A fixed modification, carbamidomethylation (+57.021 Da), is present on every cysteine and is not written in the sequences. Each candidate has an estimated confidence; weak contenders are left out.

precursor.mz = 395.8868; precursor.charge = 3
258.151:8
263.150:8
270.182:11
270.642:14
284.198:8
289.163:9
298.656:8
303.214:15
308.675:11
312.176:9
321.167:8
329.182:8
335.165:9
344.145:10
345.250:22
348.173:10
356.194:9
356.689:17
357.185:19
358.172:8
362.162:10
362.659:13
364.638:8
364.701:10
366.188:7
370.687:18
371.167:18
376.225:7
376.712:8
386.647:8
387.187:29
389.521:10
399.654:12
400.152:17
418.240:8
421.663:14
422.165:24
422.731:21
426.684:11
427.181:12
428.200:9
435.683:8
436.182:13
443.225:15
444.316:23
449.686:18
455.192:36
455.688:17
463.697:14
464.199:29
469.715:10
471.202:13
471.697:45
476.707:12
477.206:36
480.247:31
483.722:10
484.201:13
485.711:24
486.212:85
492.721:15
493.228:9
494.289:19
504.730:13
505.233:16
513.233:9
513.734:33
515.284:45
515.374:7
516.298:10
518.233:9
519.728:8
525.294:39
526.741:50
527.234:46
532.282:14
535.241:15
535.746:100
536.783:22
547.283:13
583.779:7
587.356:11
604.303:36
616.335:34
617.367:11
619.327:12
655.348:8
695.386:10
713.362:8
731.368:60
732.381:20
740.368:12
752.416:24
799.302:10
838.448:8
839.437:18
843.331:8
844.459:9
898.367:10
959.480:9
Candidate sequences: {"IIDIN[+0.9840]TPDRK": "very high"}
Mods: deamidation on N5
Formula: C51H88N14O18
Error: -1.3 ppm
Matched intensity: 17%
Backbone bonds with an ion: 8 of 9
Protein: Small ribosomal subunit protein bS1 (rpsA, Q1D5U8)
Organism: Myxococcus xanthus
Stretches of unproven order: R9-K10
Interpreted peaks: 258.151 [y4(2+)]; 303.214 [y2]; 308.675 [y5(2+)]; 357.185 [y6-H2O(2+)]; 366.188 [y6(2+)]; 418.240 [y3]; 422.731 [y7(2+)]; 480.247 [y8(2+)]; 515.284 [y4]; 536.783 [y9(2+)]; 616.335 [y5]; 713.362 [y6-H2O]; 731.368 [y6]; 844.459 [y7]; 959.480 [y8]

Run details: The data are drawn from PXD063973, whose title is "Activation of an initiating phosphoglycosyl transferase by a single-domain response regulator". In terms of species, the sample is from Myxococcus xanthus DK 1622. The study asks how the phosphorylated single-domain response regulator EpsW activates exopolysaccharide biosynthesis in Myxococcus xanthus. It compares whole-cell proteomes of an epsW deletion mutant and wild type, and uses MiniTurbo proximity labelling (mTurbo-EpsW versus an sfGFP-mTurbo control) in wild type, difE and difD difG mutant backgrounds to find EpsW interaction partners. Cells grown exponentially in 1% CTT broth; whole-cell SLS lysis, trypsin digest and DIA, or biotin labelling, streptavidin pull-down and on-bead digest with DDA; nanoLC C18, Orbitrap Exploris 480, HCD. Sample conditions: strain: DK1622 background; material: cells. The proteins had been digested by trypsin. Note that the data were acquired on Orbitrap Exploris 480 with HCD fragmentation.